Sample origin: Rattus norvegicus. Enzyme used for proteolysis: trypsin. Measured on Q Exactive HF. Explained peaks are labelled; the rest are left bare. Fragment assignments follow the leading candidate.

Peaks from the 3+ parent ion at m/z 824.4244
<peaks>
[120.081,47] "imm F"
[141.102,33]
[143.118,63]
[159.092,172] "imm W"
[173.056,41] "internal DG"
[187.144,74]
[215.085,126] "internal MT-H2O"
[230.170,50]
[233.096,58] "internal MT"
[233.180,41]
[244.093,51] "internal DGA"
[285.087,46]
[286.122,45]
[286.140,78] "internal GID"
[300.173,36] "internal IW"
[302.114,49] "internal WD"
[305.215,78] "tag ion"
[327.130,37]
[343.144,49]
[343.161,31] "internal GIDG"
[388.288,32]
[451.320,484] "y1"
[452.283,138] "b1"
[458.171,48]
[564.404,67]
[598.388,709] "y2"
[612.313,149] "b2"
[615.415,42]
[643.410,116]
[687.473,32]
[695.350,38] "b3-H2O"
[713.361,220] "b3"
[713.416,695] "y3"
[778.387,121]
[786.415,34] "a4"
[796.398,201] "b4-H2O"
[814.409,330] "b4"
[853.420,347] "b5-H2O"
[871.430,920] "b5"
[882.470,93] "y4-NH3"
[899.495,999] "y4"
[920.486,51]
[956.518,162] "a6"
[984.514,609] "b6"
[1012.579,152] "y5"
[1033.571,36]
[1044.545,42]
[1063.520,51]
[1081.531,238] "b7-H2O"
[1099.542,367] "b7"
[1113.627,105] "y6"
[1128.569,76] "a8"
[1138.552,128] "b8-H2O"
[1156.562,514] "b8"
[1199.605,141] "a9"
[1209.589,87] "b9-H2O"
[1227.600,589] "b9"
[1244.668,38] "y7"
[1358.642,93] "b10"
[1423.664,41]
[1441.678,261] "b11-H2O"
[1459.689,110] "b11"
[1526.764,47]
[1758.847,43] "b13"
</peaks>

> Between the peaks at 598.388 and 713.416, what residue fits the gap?
The interval measures 115.028 and matches aspartate (D), residue mass 115.027.

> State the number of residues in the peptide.
Peptide length = 16 residues.

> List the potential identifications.
1. [TMTpro]-FC[Carbamidomethyl]TTGIDGAMTIWDFK[TMTpro] [99%]

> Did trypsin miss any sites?
Zero.

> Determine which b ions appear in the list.
b1, b2, b3, b4, b5, b6, b7, b8, b9, b10, b11 and b13.

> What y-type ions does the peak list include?
y1, y2, y3, y4, y5, y6 and y7.

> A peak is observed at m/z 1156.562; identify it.
m/z 1156.562 is identified as b8, representing the first 8 residues (FCTTGIDG), charge 1+.